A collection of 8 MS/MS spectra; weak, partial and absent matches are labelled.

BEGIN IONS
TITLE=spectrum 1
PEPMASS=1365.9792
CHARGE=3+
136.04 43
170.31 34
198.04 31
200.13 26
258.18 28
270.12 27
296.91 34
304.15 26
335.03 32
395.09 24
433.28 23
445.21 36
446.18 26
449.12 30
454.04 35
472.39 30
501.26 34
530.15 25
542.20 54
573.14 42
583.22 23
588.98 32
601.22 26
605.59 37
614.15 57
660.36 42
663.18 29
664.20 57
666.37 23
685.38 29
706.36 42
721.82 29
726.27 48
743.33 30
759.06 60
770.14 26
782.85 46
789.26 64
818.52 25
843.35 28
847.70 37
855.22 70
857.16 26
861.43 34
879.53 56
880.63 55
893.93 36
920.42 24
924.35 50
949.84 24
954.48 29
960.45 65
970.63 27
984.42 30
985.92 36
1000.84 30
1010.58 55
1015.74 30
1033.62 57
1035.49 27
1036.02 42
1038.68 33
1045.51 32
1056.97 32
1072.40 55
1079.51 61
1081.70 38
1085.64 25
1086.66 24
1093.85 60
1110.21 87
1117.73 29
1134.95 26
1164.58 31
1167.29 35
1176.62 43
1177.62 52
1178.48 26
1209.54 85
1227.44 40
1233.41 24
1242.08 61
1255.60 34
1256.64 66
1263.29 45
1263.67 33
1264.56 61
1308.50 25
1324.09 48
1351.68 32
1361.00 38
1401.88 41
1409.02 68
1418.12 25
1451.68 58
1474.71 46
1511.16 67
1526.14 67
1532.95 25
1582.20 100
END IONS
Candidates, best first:
1. SN(deam)NETLM(ox)QLTDADYPAQVGPGVYDVHSPSIPTTEYLR, probability 0.50
2. SNN(deam)ETLM(ox)QLTDADYPAQVGPGVYDVHSPSIPTTEYLR, probability 0.25
3. other, probability 0.25
Positional isomers that this scan does not fully resolve.
Marked peaks for the leading candidate:
ion	m/z
y9	1079.51
b11	1264.56
b19^2+	1033.62
y7	879.53
y24^2+	1324.09
y10	1176.62
immonium Y	136.04
b6	660.36
y11	1263.67
y2-H2O	270.12
b5-NH3	530.15
y3-H2O	433.28

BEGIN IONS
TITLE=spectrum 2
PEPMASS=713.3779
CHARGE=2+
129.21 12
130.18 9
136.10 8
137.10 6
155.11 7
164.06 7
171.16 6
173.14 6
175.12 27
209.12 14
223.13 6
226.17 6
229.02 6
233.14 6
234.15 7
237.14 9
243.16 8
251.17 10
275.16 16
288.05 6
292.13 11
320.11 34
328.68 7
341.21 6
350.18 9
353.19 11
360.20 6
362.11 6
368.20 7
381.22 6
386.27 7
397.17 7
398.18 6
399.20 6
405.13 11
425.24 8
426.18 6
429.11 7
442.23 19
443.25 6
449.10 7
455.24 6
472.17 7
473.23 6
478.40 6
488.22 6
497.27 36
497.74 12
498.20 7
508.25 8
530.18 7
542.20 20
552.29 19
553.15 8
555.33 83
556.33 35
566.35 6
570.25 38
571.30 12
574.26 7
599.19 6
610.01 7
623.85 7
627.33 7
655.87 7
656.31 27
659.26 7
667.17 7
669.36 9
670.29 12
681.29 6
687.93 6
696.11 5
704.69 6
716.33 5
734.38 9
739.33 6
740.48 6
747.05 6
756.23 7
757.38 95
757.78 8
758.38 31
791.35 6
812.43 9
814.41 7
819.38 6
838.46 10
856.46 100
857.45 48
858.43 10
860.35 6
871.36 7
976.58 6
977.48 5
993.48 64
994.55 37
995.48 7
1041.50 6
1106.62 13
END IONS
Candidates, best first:
1. N(deam)GFIHVSDLGPLR, probability 0.95
PTMs: deamidation on N1
Monoisotopic mass: 1424.7412 Da
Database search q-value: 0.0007
Source protein: Ribonuclease, Rne/Rng family (Tery_0483, Q118Y5)
Location: 62-74
Stretches of unproven order: P11-L12
Marked peaks:
ion	m/z
y8	856.46
y7	757.38
y5	555.33
y9	993.48
y8 M+1	857.45
b5	570.25
y9 M+1	994.55
y9^2+	497.27
y5 M+1	556.33
b3	320.11
y12^2+	656.31
y1	175.12
a5	542.20
y4	442.23
b5-H2O	552.29
y10	1106.62
y6	670.29
b5 M+1	571.30
a3	292.13
a4	405.13
y8-H2O	838.46
b6	669.36
y4-NH3	425.24
y3-NH3	368.20
b8	871.36
y11^2+	627.33
b2-H2O	155.11
y9-NH3	976.58
b2	173.14
y4 M+1	443.25
b10	1041.50

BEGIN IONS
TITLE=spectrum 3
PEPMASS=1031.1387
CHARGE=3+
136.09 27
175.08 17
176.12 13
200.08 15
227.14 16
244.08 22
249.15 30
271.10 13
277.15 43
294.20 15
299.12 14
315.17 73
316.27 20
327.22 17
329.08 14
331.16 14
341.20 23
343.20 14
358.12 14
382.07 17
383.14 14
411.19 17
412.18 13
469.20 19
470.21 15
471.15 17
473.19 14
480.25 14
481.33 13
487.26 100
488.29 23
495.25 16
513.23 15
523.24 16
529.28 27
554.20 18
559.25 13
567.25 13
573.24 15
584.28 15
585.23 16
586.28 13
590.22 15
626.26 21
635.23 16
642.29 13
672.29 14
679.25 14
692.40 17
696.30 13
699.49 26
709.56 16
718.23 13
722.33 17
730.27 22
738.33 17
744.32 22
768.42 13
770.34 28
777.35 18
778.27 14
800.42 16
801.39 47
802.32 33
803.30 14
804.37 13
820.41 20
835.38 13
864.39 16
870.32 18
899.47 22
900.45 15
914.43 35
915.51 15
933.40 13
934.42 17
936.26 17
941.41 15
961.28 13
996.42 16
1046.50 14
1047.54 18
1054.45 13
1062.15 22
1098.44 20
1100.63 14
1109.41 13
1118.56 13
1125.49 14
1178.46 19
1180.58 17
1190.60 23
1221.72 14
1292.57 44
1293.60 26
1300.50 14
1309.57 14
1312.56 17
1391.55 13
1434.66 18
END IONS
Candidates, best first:
1. EKDFN(deam)TGFNAANNEFVDMFEAGIVDPAK, probability 0.65
2. EKDFNTGFN(deam)AANNEFVDMFEAGIVDPAK, probability 0.25
Positional isomers that this scan does not fully resolve.
Source protein: Chaperonin GroEL 2 (groEL2, Q10WQ4)
Location: 471-498
Marked peaks for the leading candidate:
ion	m/z
y3	315.17
y12	1292.57
y8 or y14^2+	770.34
y5	529.28
y7	699.49
y12 M+1	1293.60
y9	899.47
b11-H2O or y22^2+	1178.46
b14^2+	777.35
b5	635.23
y2-H2O	200.08
b10	1125.49
y10	1046.50
b14-H2O^2+	768.42
y6	642.29
y13	1391.55
b9	1054.45

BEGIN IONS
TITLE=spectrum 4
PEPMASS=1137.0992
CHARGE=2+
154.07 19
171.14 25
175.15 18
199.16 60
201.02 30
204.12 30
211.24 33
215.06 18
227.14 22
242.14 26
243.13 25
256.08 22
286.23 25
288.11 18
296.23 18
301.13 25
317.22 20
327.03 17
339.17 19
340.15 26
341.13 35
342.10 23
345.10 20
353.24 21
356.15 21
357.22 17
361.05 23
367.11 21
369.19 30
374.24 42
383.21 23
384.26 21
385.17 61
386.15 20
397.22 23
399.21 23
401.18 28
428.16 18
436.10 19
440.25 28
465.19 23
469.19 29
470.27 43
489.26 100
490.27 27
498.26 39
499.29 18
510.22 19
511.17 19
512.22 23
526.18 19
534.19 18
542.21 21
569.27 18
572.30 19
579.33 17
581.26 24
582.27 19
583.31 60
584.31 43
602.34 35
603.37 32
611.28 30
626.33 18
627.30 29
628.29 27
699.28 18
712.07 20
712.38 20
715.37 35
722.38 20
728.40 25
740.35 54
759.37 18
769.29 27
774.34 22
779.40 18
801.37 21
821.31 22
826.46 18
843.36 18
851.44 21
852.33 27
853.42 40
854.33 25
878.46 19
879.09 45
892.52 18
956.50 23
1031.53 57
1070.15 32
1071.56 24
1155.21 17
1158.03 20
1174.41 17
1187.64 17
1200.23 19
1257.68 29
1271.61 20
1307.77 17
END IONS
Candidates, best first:
1. LPTGEIEIYADDIQLLN(deam)GLGK, probability 0.99
PTMs: deamidation on N17
Monoisotopic mass: 2272.1838 Da
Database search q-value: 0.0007
Source protein: Aspartate--tRNA(Asp/Asn) ligase (aspS, Q112K0)
Location: 88-108
Stretches of unproven order: L1-P2, T3-G4, A10-D11, G20-K21
Marked peaks:
ion	m/z
y5	489.26
a6	583.31
b7	740.35
a5	470.27
y4	374.24
b8	853.42
b5	498.26
y6	602.34
y7	715.37
b2	211.24
b4	369.19
y2	204.12
b6	611.28
y12	1257.68
y5 M+1	490.27
b8 M+1	854.33
y10	1071.56
y9	956.50
y3	317.22
b7-H2O	722.38
a7	712.38
y8-NH3	826.46
y8	843.36

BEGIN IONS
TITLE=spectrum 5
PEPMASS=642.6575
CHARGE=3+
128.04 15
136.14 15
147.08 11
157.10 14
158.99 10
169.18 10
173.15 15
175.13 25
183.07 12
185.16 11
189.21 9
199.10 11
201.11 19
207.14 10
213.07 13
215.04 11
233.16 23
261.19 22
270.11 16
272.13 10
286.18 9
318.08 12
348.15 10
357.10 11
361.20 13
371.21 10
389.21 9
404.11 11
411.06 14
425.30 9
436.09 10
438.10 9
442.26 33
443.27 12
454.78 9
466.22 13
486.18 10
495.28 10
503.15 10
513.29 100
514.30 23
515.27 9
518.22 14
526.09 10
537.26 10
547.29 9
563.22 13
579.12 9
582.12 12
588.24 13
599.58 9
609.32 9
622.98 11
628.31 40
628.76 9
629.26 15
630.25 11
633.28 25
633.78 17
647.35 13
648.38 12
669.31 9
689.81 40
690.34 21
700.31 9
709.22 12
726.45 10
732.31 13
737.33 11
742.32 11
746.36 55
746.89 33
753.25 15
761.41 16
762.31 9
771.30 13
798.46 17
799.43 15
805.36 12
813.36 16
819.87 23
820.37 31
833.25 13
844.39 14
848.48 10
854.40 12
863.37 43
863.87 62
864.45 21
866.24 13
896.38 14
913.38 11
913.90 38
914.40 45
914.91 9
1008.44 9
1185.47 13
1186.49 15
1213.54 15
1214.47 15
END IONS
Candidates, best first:
1. VTSFLITNDDGIDAPGIR, carrying a sodium ion in place of a proton (+21.982 Da) at an undetermined site, probability 0.90
Source protein: 5'-nucleotidase (Tery_1774, Q114P0)
Location: 2-19
Marked peaks:
ion	m/z
y5	513.29
y16^2+	863.87
y14^2+	746.36
y17^2+	914.40
y6	628.31
y13^2+	689.81
y4	442.26
y12^2+	633.28
y1	175.13
y15^2+ or b16^2+	819.87
y5 M+1	514.30
b2	201.11
y8	798.46
b3-H2O or y2-H2O	270.11
a2 or y3^2+	173.15
y1-H2O	157.10
b11	1185.47
y4 M+1	443.27
b2-H2O	183.07
y9	913.38
a8	848.48
y5-H2O	495.28

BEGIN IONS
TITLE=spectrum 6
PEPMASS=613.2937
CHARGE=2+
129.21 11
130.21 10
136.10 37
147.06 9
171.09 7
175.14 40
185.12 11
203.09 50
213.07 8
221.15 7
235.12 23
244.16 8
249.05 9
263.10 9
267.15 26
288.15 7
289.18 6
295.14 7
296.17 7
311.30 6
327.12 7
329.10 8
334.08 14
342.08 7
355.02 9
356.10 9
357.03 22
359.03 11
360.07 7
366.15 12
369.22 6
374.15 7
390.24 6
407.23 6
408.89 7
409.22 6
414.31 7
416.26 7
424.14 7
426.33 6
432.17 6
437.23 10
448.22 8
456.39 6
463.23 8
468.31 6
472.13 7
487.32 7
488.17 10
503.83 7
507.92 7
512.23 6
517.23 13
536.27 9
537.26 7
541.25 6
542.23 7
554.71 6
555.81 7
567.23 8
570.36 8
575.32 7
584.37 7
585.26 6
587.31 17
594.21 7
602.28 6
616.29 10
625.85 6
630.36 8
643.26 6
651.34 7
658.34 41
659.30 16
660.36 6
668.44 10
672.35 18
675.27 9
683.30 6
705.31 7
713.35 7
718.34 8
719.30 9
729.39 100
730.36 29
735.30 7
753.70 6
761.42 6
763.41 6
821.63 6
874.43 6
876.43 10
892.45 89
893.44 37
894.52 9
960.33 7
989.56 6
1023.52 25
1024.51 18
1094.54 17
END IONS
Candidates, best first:
1. MAMYAANNIAR, probability 0.99
PTMs: none
Monoisotopic mass: 1224.5743 Da
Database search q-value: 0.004
Source protein: Nitrogenase iron protein (nifH, O34106)
Location: 155-165
Stretches of unproven order: N7-A10
Marked peaks:
ion	m/z
y7	729.39
y8	892.45
b2	203.09
y6	658.34
y1	175.14
y8 M+1	893.44
immonium Y	136.10
y7 M+1	730.36
y9	1023.52
y9 M+1	1024.51
y5	587.31
y10	1094.54
y6 M+1	659.30
b3	334.08
b2-H2O	185.12
y5-NH3	570.36
b7-H2O	735.30
y8-H2O	874.43
y9^2+	512.23

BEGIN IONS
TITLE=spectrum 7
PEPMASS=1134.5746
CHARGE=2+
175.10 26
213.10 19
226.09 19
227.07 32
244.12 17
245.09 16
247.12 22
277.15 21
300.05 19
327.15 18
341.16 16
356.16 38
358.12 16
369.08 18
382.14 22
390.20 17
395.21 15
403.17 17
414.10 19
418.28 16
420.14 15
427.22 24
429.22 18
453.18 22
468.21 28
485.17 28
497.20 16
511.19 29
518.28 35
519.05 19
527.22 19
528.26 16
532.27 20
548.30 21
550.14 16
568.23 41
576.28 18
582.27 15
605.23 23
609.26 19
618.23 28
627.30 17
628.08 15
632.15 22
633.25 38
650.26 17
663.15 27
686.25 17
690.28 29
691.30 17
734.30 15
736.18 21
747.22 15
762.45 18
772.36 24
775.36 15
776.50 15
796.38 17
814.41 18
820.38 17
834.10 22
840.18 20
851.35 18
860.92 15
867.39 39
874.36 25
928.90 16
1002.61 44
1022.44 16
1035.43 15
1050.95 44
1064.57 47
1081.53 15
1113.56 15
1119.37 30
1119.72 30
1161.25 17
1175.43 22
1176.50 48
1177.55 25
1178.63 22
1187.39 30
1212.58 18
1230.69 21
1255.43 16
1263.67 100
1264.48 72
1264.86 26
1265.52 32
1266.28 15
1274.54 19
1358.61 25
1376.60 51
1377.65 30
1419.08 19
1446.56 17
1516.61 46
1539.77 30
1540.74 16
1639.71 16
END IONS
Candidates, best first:
1. TTPDLSNYISGPILYDETIR, probability 0.99
PTMs: none
Monoisotopic mass: 2267.1321 Da
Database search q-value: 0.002
Source protein: Probable fructose-bisphosphate aldolase class 1 (Tery_1687, Q114W6)
Location: 57-76
Stretches of unproven order: T1-P3, D4-N7, E17-R20
Marked peaks:
ion	m/z
y11	1263.67
y11 M+1	1264.48
y12	1376.60
y10	1176.50
y5	633.25
y4	518.28
y13	1539.77
y9	1119.37
y12 M+1	1377.65
y1 or a2	175.10
b8-H2O	874.36
y10 M+1	1177.55
b3	300.05
y6	796.38
y8	1022.44
y13 M+1	1540.74

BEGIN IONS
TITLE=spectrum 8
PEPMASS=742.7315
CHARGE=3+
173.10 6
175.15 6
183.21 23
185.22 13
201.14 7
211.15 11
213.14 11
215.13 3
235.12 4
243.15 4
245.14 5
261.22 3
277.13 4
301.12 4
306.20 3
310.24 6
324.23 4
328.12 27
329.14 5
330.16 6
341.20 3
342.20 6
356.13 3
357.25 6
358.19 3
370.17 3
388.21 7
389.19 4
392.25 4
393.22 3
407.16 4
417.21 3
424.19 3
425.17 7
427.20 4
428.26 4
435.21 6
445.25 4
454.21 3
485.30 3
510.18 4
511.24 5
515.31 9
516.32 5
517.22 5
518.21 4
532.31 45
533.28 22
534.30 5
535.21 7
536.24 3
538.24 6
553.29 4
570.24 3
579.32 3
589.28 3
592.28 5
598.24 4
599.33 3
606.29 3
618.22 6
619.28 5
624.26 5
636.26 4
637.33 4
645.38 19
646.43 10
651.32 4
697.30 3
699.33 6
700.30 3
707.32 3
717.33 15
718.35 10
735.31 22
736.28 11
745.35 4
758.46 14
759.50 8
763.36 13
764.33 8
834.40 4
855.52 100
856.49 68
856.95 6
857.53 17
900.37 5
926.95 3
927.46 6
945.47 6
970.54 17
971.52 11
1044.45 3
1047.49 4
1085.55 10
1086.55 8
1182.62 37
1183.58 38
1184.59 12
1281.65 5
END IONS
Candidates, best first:
1. VTFSN(deam)GQPIVPDDPIIPFIR, probability 0.85
2. VTFSNGQ(deam)PIVPDDPIIPFIR, probability 0.15
Positional isomers that this scan does not fully resolve.
PTMs: deamidation on N5
Monoisotopic mass: 2225.1732 Da
Source protein: Isocitrate dehydrogenase [NADP] (Tery_0071, Q11A94)
Location: 14-33
Stretches of unproven order: V1-T2, F3-Q7, P8-I9, P17-I19
Marked peaks for the leading candidate:
ion	m/z
y7	855.52
y7 M+1	856.49
y4	532.31
y10	1182.62
b7	735.31
y5	645.38
y8	970.54
b7-H2O	717.33
y6	758.46
b7 M+1	736.28
y8 M+1	971.52
y5 M+1	646.43
y9	1085.55
y4-NH3	515.31
y6 M+1	759.50
y9 M+1	1086.55
b2	201.14
b9	945.47
b3-H2O	330.16
y1	175.15
b9-H2O	927.46
a2	173.10
y11	1281.65
b10	1044.45

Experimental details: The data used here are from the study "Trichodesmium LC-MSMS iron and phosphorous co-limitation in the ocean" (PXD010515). Sample: Trichodesmium erythraeum IMS101. Proteins extracted, embedded in polyacrylamide tube gel, reduced, alkylated, trypsin digested, peptides extracted; label-free LC-MS/MS on Orbitrap Fusion. The sample: strain: IMS101. The sample was digested using trypsin. MS/MS acquired on Orbitrap Fusion. Expect fragment mass errors of up to 0.5 m/z.